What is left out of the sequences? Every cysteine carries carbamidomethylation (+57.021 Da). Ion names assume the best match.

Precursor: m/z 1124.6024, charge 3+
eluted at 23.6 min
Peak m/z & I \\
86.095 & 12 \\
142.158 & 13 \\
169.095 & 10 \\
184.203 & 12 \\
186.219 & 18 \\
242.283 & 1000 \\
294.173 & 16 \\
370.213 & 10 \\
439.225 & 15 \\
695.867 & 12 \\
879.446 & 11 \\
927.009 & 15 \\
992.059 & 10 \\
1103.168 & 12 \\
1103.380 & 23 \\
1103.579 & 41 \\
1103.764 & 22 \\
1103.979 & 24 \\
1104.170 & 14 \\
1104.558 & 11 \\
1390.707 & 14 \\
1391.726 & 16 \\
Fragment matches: 86.095 imm L/I, 695.867 y14 2+, 1390.707 y14, 1391.726 b25 2+
Possible identities:
1) KFQVNNDNLLLLQQISLPAVPGEYSITATGK	0.60

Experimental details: The sample derives from Sus scrofa domesticus. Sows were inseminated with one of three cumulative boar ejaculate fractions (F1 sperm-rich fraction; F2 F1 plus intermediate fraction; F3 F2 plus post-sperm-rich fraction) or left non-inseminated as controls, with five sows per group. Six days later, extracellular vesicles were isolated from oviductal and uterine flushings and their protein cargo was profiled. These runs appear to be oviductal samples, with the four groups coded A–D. The sample: strain: Large White x Landrace crossbred sows; time: day 6 after onset of estrus or insemination; method: Agilent 6550 Q-TOF, reversed-phase C18, positive ESI, auto MS/MS. Digestion of the proteins employed trypsin. These are CID spectra.